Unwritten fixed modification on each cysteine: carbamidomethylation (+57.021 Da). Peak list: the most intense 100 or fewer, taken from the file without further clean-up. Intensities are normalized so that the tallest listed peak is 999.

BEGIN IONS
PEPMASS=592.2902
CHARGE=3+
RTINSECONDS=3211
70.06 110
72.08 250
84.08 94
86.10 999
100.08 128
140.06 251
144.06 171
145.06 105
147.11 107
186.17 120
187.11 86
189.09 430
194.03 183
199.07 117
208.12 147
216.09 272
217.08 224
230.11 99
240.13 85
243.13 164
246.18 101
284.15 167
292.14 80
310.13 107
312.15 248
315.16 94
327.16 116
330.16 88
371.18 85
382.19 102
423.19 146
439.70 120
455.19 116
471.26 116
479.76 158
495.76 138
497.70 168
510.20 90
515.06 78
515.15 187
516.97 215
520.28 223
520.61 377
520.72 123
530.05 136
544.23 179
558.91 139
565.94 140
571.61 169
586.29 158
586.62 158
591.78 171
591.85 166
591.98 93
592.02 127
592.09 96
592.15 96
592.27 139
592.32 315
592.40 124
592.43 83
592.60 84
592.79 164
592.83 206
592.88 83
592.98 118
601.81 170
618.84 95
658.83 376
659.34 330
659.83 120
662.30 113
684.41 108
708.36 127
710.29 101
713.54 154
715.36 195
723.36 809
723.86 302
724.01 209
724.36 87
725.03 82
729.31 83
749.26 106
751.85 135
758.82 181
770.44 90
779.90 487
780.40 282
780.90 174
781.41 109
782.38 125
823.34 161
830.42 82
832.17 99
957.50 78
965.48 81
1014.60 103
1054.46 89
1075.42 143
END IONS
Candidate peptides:
1. DTLENDEEKVGADIVK 90%
Modifications: none
Formula: C74H123N19O31
Mass error: -8.1 ppm
Intensity explained: 29%
Cleavages seen: 7 of 15
Residues whose order the peaks leave open: D6-I14
Peaks accounted for: [(72.08, "Imm-V"), (86.10, "Imm-L/I"), (147.11, "y1"), (189.09, "a2"), (199.07, "b2-H2O"), (217.08, "b2"), (246.18, "y2"), (312.15, "b3-H2O"), (471.26, "y9-NH3 2+"), (586.29, "prec-H2O 3+"), (586.62, "prec-H2O 3+ iso1"), (601.81, "y11 2+"), (658.83, "y12 2+"), (723.36, "y13 2+"), (779.90, "y14 2+"), (830.42, "y15 2+")]

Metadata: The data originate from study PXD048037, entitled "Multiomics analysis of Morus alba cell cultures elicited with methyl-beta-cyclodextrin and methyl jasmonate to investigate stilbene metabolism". Sampled organism(s): Morus alba. The sample: material: suspension culture cells; extract: total protein, phenol extraction, tryptic digest. The digesting enzyme was trypsin. Acquisition: CID on 6550 iFunnel Q-TOF LC/MS.